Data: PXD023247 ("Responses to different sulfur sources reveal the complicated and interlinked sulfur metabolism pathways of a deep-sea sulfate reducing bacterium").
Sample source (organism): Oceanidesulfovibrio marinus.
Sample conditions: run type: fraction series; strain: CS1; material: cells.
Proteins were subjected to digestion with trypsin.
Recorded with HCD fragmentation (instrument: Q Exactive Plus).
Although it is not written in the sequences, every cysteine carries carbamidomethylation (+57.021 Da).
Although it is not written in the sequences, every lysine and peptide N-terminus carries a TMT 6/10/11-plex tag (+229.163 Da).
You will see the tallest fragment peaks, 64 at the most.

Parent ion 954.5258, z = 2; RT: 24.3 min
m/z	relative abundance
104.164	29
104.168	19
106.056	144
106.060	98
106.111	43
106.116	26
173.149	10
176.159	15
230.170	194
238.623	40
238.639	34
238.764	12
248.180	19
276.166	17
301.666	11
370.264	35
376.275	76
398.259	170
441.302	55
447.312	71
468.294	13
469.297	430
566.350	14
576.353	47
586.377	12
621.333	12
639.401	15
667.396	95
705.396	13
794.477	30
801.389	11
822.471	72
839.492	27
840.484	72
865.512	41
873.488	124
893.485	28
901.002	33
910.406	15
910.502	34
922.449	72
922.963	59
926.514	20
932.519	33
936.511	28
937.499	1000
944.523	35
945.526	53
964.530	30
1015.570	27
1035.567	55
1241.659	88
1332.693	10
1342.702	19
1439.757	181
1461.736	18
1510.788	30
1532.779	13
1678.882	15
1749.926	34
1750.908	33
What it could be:
* PAAPTPEAAPAEEAK, 0.99
Error: -1.9 ppm; Species: Oceanidesulfovibrio marinus
Fragment matches: 469.297 = b3, 230.170 = tag ion, 1439.757 = y12, 398.259 = b2, 873.488 = y6, 667.396 = b5, 1241.659 = y10, 376.275 = y1, 447.312 = y2, 441.302 = a3, 1035.567 = b9, 945.526 = prec-18^2, 576.353 = y3, 370.264 = a2, 944.523 = y7, 964.530 = b8, 1510.788 = y13, 893.485 = b7, 1015.570 = y8, 926.514 = y7-18, 1342.702 = y11, 1461.736 = b13, 639.401 = a5, 566.350 = b4, 1532.779 = b14, 705.396 = y4, 621.333 = y10^2, 1332.693 = b12